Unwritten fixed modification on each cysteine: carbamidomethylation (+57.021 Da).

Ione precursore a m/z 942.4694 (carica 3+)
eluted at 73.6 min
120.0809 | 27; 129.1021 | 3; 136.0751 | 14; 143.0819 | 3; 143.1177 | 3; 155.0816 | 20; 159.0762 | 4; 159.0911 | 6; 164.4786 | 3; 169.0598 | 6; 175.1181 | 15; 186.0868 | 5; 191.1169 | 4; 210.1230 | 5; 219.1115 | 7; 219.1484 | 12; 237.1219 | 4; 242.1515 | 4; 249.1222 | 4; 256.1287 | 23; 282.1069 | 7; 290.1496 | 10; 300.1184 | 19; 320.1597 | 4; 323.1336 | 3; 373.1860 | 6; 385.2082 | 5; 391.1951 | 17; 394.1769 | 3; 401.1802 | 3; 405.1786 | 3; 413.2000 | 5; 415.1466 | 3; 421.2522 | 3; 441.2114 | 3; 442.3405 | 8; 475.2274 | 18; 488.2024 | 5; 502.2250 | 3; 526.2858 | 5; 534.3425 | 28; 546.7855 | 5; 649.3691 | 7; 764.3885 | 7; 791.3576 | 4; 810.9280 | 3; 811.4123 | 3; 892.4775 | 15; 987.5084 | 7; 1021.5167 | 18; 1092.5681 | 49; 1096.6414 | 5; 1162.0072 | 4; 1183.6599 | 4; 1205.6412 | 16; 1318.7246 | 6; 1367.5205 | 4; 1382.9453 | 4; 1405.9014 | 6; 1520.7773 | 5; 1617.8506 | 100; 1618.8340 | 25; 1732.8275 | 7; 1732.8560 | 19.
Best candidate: ANPGTYTFAAVDPSDLLAEKDDIVFR
Estimated probability: 99%
Modified residues: none; Formula: C127H193N31O42; Precursor error: -2.0 ppm; Backbone bonds with an ion: 16 of 25; Protein: IPT/TIG domain-containing protein (HMPREF9195_01862, A0AA87TFZ8); Neutral mass: 2824.386 Da; Stretches of unproven order: A1-N2, P3-T5, Y6-F8, A9-V11, S14-D15, V24-F25
Interpreted peaks:
- 1617.8506: y14+
- 1092.5681: y9+
- 534.3425: y4+
- 120.0809: imm. F
- 256.1287: internal-PGT
- 155.0816: internal-PG
- 300.1184: internal-DPS
- 1732.8560: y15+
- 1021.5167: y8+
- 391.1951: internal-TFAA
- 1205.6412: y10+
- 175.1181: y1+
- 892.4775: y7+
- 136.0751: imm. Y
- 290.1496: internal-FAA
- 282.1069: internal-DPS-H2O
- 764.3885: y6+
- 649.3691: y5+
- 987.5084: y18++
- 219.1115: internal-FA
- 1318.7246: y11+
- 169.0598: b2-NH3+
- 546.7855: y9++
- 1520.7773: y13+
- 186.0868: b2+
- 413.2000: internal-PSDL
- 526.2858: internal-PSDLL
- 159.0762: internal-GT
- 191.1169: internal-FA-CO
- 320.1597: internal-TFA
- 249.1222: internal-TF
- 323.1336: b4-NH3+
- 143.0819: internal-AA
- 421.2522: y3+
- 441.2114: b5+
- 415.1466: internal-DPSD

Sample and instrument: Conditions of this sample: material: cell pellet. Enzyme used for proteolysis: trypsin. Tandem mass spectra were obtained on Q Exactive.